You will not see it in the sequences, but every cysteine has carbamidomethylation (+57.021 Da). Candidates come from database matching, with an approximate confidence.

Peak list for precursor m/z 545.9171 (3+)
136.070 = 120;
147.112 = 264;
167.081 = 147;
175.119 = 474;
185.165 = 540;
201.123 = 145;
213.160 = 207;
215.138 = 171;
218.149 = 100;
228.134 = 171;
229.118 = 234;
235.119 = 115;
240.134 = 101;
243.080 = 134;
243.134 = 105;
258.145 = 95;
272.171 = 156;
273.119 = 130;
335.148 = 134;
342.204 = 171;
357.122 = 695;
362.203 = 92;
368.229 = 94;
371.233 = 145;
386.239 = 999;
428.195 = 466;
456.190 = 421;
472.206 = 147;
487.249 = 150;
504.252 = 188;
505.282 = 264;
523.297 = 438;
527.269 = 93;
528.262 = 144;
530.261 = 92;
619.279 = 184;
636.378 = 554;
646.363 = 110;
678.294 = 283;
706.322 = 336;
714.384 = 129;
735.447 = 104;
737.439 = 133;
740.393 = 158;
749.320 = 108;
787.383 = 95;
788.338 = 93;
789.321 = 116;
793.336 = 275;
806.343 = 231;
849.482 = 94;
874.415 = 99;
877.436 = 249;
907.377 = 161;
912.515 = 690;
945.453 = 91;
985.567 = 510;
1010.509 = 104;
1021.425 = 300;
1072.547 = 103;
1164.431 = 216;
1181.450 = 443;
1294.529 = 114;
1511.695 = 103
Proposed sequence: VLELCNNSSFHCR - near certain
Modifications: only the fixed ones; Molecular formula: C67H106N22O22S2; Calculated mass: 1634.7293 Da; Explained intensity: 26%; Bond coverage: 11 of 12; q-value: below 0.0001
Marked peaks: 185.165 is a2, 175.119 is y1, 1181.450 is y9, 706.322 is y5, 1021.425 is y8, 793.336 is y6, 1164.431 is y9-NH3, 213.160 is b2, 619.279 is y4, 342.204 is b3, 907.377 is y7, 472.206 is y3, 335.148 is y2, 1294.529 is y10

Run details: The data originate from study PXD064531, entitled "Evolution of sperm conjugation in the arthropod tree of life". Sample details: organism: Cuerna striata; material: spermatostyles (pooled from several males); extract: SDS-PAGE gel slice, in-gel tryptic digest; fraction: gel slice 2. Protease for the digest: trypsin. The measurements were made on Orbitrap Fusion Lumos.